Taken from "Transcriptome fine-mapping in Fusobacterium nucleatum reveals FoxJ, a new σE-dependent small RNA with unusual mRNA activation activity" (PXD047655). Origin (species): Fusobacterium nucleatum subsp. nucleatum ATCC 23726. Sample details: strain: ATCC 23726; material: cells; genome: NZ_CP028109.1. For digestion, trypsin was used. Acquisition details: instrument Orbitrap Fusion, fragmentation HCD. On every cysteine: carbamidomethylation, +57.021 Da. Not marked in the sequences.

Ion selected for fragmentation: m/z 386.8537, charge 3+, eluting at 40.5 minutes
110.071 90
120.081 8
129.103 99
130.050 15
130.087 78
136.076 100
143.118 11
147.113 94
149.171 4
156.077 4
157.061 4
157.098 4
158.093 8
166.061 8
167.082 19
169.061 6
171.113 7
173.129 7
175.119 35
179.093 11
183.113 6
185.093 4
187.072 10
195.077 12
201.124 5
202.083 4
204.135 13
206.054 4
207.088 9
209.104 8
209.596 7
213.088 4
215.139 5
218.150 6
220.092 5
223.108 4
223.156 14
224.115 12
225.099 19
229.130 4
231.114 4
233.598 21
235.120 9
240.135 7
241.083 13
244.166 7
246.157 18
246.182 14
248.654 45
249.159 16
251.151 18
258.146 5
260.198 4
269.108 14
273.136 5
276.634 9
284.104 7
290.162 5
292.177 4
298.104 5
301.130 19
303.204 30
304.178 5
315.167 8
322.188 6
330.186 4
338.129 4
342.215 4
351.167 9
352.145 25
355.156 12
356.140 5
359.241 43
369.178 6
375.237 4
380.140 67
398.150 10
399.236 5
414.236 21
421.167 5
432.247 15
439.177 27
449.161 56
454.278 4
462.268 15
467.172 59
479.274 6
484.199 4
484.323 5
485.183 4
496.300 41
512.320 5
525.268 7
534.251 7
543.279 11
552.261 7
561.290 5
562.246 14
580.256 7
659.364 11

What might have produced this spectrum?
EMHSLEEGVK
Estimated confidence: confident, 99%

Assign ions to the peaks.
ion	m/z
imm(H)	110.07
y1-H2O	129.10
y1-NH3	130.09
y1	147.11
y2	246.18
y3	303.20
internal MHS-H2O	338.13
b6-H2O++	355.16
internal MHS	356.14
b3-H2O	380.14
b3	398.15
y4-H2O	414.24
y4	432.25
b4-H2O	467.17
b4	485.18
y5-H2O	543.28
y5	561.29
b5-H2O	580.26

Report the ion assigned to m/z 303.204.
The signal at m/z 303.204 is annotated y3: the last 3 residues (GVK), charge 1+.

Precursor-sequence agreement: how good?
Calculated m/z 386.8535 implies an error of +0.5 ppm.

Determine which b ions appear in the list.
b3 and b4.

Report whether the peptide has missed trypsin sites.
Zero.